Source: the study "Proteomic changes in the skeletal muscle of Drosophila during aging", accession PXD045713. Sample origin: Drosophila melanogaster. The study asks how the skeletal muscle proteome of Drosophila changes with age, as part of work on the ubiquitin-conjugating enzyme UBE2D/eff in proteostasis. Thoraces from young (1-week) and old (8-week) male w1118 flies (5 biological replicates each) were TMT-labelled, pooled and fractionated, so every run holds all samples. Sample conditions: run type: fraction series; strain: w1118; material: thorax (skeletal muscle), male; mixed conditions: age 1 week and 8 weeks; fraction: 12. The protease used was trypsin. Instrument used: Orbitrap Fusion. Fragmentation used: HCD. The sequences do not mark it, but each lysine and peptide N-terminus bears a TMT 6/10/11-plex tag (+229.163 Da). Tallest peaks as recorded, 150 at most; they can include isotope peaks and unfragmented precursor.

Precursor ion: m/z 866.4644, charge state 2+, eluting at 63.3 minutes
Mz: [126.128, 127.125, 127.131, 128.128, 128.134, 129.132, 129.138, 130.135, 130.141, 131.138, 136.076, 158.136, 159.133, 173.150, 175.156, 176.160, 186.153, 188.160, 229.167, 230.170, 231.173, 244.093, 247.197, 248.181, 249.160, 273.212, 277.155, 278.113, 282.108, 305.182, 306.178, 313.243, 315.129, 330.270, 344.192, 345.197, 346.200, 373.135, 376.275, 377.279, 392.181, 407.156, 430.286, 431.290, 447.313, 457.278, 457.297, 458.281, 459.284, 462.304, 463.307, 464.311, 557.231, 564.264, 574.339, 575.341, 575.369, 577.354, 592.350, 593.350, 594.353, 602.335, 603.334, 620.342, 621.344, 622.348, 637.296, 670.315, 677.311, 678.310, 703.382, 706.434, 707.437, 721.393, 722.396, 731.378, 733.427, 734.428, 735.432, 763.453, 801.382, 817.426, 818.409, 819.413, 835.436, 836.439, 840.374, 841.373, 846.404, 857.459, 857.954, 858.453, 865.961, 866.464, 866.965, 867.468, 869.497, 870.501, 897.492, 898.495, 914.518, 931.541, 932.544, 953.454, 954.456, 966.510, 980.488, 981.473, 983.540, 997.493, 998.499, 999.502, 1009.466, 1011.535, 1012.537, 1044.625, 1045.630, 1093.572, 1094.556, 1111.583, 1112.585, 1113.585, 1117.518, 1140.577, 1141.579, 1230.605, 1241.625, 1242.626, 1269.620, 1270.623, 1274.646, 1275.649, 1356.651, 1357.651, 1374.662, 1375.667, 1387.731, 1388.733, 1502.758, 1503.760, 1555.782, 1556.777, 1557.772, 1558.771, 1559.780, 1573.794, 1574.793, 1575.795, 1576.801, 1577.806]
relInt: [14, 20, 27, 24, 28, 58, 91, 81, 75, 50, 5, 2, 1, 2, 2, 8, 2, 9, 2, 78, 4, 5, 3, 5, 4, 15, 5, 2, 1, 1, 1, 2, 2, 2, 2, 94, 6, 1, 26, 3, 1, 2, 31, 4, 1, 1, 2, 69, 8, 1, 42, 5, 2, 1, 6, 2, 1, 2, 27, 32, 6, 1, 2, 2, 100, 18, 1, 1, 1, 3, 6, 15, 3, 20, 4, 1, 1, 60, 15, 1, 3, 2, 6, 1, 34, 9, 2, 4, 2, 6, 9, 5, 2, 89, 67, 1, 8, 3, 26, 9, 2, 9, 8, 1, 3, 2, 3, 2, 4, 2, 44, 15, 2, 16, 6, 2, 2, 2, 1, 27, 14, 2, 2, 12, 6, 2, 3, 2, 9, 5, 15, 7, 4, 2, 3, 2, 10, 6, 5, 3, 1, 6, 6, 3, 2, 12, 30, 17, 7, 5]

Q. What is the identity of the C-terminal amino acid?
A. The residue is lysine (K).

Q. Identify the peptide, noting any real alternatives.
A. DLYLYNEESK
Estimated probability: 0.99

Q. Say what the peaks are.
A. 126.128 -> reporter; 127.125 -> reporter; 127.131 -> reporter; 128.128 -> reporter; 128.134 -> reporter; 129.132 -> reporter; 129.138 -> reporter; 130.135 -> reporter; 130.141 -> reporter; 131.138 -> reporter; 136.076 -> imm(Y); 230.170 -> cleaved tag; 231.173 -> cleaved tag iso1; 244.093 -> int. NE; 249.160 -> int. LY-CO; 277.155 -> int. LY; 278.113 -> int. YN; 345.197 -> b1; 346.200 -> b1 iso1; 373.135 -> int. NEE; 376.275 -> y1; 377.279 -> y1 iso1; 407.156 -> int. YNE; 430.286 -> a2; 431.290 -> a2 iso1; 458.281 -> b2; 459.284 -> b2 iso1; 463.307 -> y2; 464.311 -> y2 iso1; 574.339 -> y3-H2O; 575.341 -> y3-H2O iso1; 592.350 -> y3; 593.350 -> a3; 594.353 -> a3 iso1; 603.334 -> b3-H2O; 621.344 -> b3; 622.348 -> b3 iso1; 703.382 -> y4-H2O; 706.434 -> a4; 707.437 -> a4 iso1; 721.393 -> y4; 722.396 -> y4 iso1; 734.428 -> b4; 735.432 -> b4 iso1; 817.426 -> y5-H2O; 818.409 -> y5-NH3; 819.413 -> y5-NH3 iso1; 835.436 -> y5; 836.439 -> y5 iso1; 857.459 -> p-H2O^2; 857.954 -> p-NH3^2; 858.453 -> p-NH3^2 iso1; 866.464 -> p^2; 866.965 -> p^2 iso1; 867.468 -> p^2 iso2; 869.497 -> a5; 870.501 -> a5 iso1; 897.492 -> b5; 898.495 -> b5 iso1; 980.488 -> y6-H2O; 981.473 -> y6-NH3; 983.540 -> a6; 998.499 -> y6; 999.502 -> y6 iso1; 1011.535 -> b6; 1012.537 -> b6 iso1; 1093.572 -> y7-H2O; 1094.556 -> y7-NH3; 1111.583 -> y7; 1112.585 -> a7; 1113.585 -> a7 iso1; 1140.577 -> b7; 1141.579 -> b7 iso1; 1241.625 -> a8; 1242.626 -> a8 iso1; 1269.620 -> b8; 1270.623 -> b8 iso1; 1274.646 -> y8; 1275.649 -> y8 iso1; 1356.651 -> b9; 1357.651 -> b9 iso1; 1387.731 -> y9; 1388.733 -> y9 iso1